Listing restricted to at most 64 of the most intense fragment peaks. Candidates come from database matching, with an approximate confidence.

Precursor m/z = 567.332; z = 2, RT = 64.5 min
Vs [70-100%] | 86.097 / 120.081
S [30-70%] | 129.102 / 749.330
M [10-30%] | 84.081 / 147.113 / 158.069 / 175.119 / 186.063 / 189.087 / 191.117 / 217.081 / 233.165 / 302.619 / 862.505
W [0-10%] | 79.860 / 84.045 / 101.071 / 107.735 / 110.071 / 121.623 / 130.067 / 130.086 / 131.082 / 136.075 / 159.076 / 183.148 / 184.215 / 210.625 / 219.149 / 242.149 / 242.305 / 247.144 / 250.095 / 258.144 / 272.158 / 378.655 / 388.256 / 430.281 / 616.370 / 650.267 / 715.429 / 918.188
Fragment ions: 147.113: y1, 388.256: y3, 616.370: y5, 715.429: y6, 862.505: y7, 159.076: b2, 272.158: b3, 129.102: y1-H2O, 130.086: y1-NH3, 258.144: y2-NH3, 131.082: a2, 219.149: internal FV-CO, 242.149: internal IQ, 247.144: internal FV, 84.045: Imm-Q-NH3, 84.081: Imm-K-NH3, 86.097: Imm-L/I, 101.071: Imm-Q, 120.081: Imm-F
Candidate peptides: {"SAIFVIDIQK": 0.99}
Elemental formula: C53H88N12O15
Monoisotopic mass: 1132.6492 Da
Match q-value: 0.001
Organism: Aspergillus brasiliensis

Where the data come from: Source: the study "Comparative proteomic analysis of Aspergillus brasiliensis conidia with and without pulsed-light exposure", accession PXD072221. Source species: Aspergillus brasiliensis CBS 101740. Digestion enzyme: trypsin. Mass spectrometer used: Q Exactive HF.